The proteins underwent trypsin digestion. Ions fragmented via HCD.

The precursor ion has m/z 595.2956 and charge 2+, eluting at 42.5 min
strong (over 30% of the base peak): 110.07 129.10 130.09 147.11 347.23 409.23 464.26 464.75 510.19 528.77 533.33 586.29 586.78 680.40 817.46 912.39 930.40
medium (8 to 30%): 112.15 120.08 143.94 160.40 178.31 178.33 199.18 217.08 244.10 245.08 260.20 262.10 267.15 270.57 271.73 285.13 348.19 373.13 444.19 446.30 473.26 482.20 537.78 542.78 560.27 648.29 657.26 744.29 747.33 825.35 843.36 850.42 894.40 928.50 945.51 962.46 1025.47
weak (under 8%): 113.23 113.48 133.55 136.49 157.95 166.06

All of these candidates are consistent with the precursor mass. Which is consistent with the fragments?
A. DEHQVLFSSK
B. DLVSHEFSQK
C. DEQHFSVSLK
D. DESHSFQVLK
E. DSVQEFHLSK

DEQHFSVSLK, listed as C. Matches (b and y ions) = 7 for A, 2 for B, 18 for C, 7 for D and 4 for E.

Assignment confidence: very strong
Explained peaks:
m/z 147.11: y1
m/z 260.20: y2
m/z 347.23: y3
m/z 446.30: y4
m/z 533.33: y5
m/z 680.40: y6
m/z 817.46: y7
m/z 409.23: y7++
m/z 945.51: y8
m/z 473.26: y8++
m/z 537.78: y9++
m/z 245.08: b2
m/z 373.13: b3
m/z 510.19: b4
m/z 657.26: b5
m/z 744.29: b6
m/z 843.36: b7
m/z 930.40: b8
m/z 129.10: y1-H2O
m/z 130.09: y1-NH3
m/z 928.50: y8-NH3
m/z 464.26: y8-H2O++
m/z 464.75: y8-NH3++
m/z 528.77: y9-H2O++
m/z 825.35: b7-H2O
m/z 912.39: b8-H2O
m/z 1025.47: b9-H2O
m/z 217.08: a2
m/z 482.20: a4
m/z 586.29: p-H2O++
m/z 586.78: p-NH3++
m/z 285.13: int. HF
m/z 110.07: Imm-H
m/z 120.08: Imm-F